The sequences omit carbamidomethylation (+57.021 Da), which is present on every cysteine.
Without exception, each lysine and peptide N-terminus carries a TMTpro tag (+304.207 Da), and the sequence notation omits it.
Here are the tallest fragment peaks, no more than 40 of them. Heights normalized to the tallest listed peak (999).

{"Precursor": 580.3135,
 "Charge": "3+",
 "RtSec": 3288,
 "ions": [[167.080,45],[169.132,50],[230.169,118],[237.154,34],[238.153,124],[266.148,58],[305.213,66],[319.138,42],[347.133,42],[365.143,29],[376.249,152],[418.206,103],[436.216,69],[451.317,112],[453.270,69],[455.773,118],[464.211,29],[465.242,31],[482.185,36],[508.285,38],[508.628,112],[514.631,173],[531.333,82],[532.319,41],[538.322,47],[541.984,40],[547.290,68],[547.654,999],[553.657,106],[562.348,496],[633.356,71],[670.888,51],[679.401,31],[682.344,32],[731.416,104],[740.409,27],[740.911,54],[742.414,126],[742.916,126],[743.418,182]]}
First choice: APPPSRPPPRPS[+79.9663]V (35%)
Observed mass: 1737.919 Da
Peak labels: 305.213 cleaved tag, 376.249 b_1, 455.773 b_6²⁺, 547.654 precursor-H3PO4³⁺, 633.356 y_12-H3PO4²⁺, 670.888 b_10-NH3²⁺, 679.401 b_10²⁺, 682.344 y_12²⁺, 731.416 y_7-H3PO4

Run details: Recorded for this sample: fraction: 1. Protein cleavage by trypsin. The fragments were produced by HCD.